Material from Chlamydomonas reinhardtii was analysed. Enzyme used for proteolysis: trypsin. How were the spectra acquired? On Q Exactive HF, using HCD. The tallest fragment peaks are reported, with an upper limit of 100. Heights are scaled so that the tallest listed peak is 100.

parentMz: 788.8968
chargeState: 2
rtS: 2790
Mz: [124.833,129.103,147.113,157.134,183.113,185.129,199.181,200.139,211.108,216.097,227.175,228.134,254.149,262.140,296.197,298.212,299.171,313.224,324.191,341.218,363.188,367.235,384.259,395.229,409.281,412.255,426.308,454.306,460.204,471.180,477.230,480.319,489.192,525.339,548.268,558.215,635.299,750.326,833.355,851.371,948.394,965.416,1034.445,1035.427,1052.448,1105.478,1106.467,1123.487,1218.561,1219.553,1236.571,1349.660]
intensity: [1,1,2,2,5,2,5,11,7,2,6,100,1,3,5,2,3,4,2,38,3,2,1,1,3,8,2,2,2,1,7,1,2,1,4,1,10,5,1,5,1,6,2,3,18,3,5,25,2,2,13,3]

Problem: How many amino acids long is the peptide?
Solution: 15 amino acid residues.

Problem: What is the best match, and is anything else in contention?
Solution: INILASNTDSANTDK
Confidence: 99%
Close rivals: none found

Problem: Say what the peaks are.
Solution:
129.103	y1-18
147.113	y1
157.134	LA-28 internal
185.129	LA internal
199.181	IL-28 internal
200.139	a2
211.108	b2-17
216.097	NT internal
227.175	IL internal
228.134	b2
262.140	y2
298.212	ILA internal
313.224	a3
324.191	b3-17
341.218	b3
363.188	y3
412.255	NILA internal
426.308	a4
454.306	b4
460.204	y4-17
477.230	y4
525.339	b5
548.268	y5
635.299	y6
750.326	y7
851.371	y8
948.394	y9-17
965.416	y9
1034.445	y10-18
1035.427	y10-17
1052.448	y10
1105.478	y11-18
1106.467	y11-17
1123.487	y11
1218.561	y12-18
1219.553	y12-17
1236.571	y12
1349.660	y13